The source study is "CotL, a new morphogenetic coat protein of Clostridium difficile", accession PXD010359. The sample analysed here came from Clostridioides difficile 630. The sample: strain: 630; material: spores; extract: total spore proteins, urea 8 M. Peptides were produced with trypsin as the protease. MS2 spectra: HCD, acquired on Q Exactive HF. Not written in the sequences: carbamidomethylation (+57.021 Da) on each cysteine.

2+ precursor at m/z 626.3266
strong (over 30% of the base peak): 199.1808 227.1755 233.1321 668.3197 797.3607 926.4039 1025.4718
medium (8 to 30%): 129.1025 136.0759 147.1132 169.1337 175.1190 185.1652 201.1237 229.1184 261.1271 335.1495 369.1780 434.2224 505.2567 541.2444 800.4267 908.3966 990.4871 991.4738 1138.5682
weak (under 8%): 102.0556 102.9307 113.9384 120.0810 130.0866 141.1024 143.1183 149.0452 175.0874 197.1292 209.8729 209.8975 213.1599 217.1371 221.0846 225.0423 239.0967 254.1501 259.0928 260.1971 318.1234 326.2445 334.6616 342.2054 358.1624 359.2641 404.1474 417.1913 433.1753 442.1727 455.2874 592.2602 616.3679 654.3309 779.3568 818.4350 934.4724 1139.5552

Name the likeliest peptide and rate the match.
LLVEEYAVCR 0.99

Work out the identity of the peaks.
* 102.0556 = imm E
* 136.0759 = imm Y
* 175.1190 = y1
* 185.1652 = LV-28 internal
* 199.1808 = a2
* 201.1237 = VE-28 internal
* 213.1599 = LV internal
* 227.1755 = b2
* 229.1184 = VE internal
* 259.0928 = EE internal
* 318.1234 = y2-17
* 326.2445 = b3
* 334.6616 = y5^2+
* 335.1495 = y2
* 342.2054 = LVE internal
* 358.1624 = VEE internal
* 417.1913 = y3-17
* 434.2224 = y3
* 455.2874 = b4
* 505.2567 = y4
* 668.3197 = y5
* 779.3568 = y6-18
* 797.3607 = y6
* 800.4267 = b7-18
* 818.4350 = b7
* 908.3966 = y7-18
* 926.4039 = y7
* 1025.4718 = y8
* 1138.5682 = y9

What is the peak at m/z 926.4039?
The ion at m/z 926.4039 is y7, corresponding to the last 7 residues (EEYAVCR), charge 1+.